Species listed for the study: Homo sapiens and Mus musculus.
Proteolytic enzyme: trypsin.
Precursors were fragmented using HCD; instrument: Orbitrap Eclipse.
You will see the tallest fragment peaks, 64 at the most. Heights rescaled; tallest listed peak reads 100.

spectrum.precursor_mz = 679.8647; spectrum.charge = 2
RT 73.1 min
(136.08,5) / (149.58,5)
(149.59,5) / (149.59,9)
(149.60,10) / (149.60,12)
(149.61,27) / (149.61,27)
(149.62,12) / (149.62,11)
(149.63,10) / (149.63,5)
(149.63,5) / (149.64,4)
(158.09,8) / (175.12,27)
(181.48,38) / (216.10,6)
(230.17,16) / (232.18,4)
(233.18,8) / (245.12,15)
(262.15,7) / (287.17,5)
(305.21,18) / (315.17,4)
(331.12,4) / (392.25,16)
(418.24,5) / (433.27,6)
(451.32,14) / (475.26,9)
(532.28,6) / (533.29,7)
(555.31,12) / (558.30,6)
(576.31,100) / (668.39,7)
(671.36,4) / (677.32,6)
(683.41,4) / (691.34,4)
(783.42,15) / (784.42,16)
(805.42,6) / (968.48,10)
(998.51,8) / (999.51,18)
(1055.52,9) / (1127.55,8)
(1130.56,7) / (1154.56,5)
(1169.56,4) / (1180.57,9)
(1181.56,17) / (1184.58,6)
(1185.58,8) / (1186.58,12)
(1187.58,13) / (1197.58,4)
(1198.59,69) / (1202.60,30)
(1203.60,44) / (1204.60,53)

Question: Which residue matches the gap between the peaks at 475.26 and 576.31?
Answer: A residue mass of 101.05, that of threonine (T), matches the observed gap of 101.05.

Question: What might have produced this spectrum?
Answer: [TMTpro]-SYLDTGGVSR
Est. probability: 99%

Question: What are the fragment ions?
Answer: 576.31 y(6) | 175.12 y(1) | 305.21 whole tag | 392.25 b(1) | 783.42 b(4) | 245.12 y(2)-NH3 | 555.31 b(2) | 475.26 y(5) | 158.09 y(1)-NH3 | 998.51 b(7) | 668.39 b(3) | 262.15 y(2) | 216.10 TGG internal | 558.30 y(6)-H2O | 418.24 y(4) | 136.08 imm. Y | 331.12 DTGG internal | 691.34 y(7) | 315.17 TGGV internal

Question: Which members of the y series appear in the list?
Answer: y1, y2, y4, y5, y6 and y7.

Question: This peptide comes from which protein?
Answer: Formin-like protein 1 (Fmnl1, Q9JL26, Mus musculus), residues 89 to 98.

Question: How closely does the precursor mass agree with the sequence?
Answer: theoretical_mz=679.8654; error=-1.0 ppm.

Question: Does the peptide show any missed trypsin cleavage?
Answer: Missed sites: 0.